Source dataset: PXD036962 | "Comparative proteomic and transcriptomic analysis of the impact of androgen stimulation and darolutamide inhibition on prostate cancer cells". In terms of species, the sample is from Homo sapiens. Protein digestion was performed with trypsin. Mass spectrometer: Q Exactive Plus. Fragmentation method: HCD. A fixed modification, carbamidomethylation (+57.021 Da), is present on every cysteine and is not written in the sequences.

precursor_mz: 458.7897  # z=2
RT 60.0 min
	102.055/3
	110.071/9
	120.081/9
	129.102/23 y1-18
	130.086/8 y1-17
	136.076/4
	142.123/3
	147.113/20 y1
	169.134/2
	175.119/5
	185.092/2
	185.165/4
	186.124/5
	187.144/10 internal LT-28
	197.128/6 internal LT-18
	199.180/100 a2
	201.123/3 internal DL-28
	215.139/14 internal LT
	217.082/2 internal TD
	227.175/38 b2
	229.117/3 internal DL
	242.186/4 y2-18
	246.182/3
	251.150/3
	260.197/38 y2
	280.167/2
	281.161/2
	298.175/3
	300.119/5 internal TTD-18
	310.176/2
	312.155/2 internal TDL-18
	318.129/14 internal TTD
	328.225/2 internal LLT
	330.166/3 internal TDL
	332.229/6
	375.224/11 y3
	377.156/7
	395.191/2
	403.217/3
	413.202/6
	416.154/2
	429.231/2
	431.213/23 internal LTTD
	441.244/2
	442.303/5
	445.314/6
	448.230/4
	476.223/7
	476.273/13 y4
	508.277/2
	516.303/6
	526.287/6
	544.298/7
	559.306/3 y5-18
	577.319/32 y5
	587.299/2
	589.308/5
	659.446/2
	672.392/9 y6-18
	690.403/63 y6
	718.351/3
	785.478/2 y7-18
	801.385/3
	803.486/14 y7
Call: LLLTTDLK - firm
Matched intensity: 76%
Bond coverage: 7 of 7
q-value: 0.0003
Protein match: Nesprin-2 (SYNE2, Q8WXH0)
Location: 5768-5775
Observed mass: 915.565 Da